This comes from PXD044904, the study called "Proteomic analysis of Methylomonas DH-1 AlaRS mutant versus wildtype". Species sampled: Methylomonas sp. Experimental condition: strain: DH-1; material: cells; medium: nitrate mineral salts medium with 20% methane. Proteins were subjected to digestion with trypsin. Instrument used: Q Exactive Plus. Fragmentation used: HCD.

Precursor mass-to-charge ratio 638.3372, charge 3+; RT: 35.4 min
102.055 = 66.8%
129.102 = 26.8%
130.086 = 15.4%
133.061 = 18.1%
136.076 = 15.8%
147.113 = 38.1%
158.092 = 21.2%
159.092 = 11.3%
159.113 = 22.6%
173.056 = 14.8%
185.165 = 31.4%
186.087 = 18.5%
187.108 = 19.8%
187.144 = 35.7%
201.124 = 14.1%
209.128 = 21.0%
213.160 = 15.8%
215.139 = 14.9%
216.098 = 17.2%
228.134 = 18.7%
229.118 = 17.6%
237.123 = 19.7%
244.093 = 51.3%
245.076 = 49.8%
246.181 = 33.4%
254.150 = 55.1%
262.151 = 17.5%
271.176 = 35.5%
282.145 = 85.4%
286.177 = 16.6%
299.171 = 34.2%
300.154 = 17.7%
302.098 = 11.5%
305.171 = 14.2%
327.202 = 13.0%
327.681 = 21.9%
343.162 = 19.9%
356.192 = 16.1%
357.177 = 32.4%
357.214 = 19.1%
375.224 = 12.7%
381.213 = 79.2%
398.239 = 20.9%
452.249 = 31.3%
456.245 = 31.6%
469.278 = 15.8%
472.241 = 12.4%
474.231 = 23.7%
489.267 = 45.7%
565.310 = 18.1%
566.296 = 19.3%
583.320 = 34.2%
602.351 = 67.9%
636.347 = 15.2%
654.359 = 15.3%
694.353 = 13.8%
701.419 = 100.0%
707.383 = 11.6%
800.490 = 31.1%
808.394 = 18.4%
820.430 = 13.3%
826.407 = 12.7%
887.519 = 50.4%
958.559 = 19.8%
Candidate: (cam)-QIVANAGDEASVVLNEVK
Confidence in the match: 75%
Labelled peaks:
* 102.055 = imm E
* 129.102 = y1-H2O
* 130.086 = y1-NH3
* 147.113 = y1
* 158.092 = a1
* 159.113 = internal SV-CO
* 173.056 = internal GD
* 185.165 = internal IV-CO
* 186.087 = b1
* 187.108 = internal SV
* 201.124 = internal EV-CO
* 213.160 = internal IV
* 216.098 = internal NE-CO
* 228.134 = internal LN
* 229.118 = internal EV
* 244.093 = internal NE
* 245.076 = internal DE
* 246.181 = y2
* 271.176 = a2
* 282.145 = b2-NH3
* 286.177 = internal SVV
* 299.171 = b2
* 302.098 = internal GDE
* 327.202 = internal VLN
* 343.162 = internal NEV
* 356.192 = internal VANA
* 357.177 = internal LNE
* 357.214 = y3-H2O
* 375.224 = y3
* 381.213 = b3-NH3
* 398.239 = b3
* 452.249 = b4-NH3
* 456.245 = internal VLNE
* 469.278 = b4
* 472.241 = y4-NH3
* 489.267 = y4
* 565.310 = b5-H2O
* 566.296 = b5-NH3
* 583.320 = b5
* 602.351 = y5
* 636.347 = b6-H2O
* 654.359 = b6
* 694.353 = b7-NH3
* 701.419 = y6
* 800.490 = y7
* 808.394 = b8-H2O
* 826.407 = b8
* 887.519 = y8
* 958.559 = y9